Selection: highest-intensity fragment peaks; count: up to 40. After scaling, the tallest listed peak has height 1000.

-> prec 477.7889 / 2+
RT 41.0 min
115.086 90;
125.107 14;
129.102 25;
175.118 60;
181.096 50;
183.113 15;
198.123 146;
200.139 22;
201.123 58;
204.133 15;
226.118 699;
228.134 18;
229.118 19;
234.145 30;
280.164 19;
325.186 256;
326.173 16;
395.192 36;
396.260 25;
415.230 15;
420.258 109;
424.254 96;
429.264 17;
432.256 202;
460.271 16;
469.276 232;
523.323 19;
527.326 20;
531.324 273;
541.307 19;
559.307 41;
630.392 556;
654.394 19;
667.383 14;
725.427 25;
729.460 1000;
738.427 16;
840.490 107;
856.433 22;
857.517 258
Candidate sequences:
- PQVVVGSLR: 0.99
Chemical formula: C42H75N13O12
Monoisotopic mass: 953.5658 Da
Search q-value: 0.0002
Observed mass: 953.563 Da
Order not shown by the fragments: G6-L8
Fragment assignments: 175.118 y1 | 432.256 y4 | 531.324 y5 | 630.392 y6 | 729.460 y7 | 857.517 y8 | 429.264 y8++ | 226.118 b2 | 325.186 b3 | 424.254 b4 | 523.323 b5 | 415.230 y4-NH3 | 840.490 y8-NH3 | 420.258 y8-H2O++ | 198.123 a2 | 396.260 a4 | 469.276 p-NH3++ | 183.113 SL-H2O internal | 200.139 QV-CO internal | 201.123 SL internal | 228.134 QV internal

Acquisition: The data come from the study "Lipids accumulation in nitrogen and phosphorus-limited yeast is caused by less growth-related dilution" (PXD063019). The study covers Yarrowia lipolytica and Rhodotorula toruloides. The study tests whether lipid accumulation in nitrogen- or phosphorus-limited oleaginous yeasts comes from higher lipid biosynthetic flux or from less dilution by growth, using 13C-glucose tracing and quantitative proteomics in Rhodotorula toruloides and Yarrowia lipolytica. These runs are label-free, absolute-quantification proteomics of R. toruloides lysate spiked with the UPS2 standard and fractionated by reverse-phase HPLC. The digestion used trypsin. The method of fragmentation was HCD.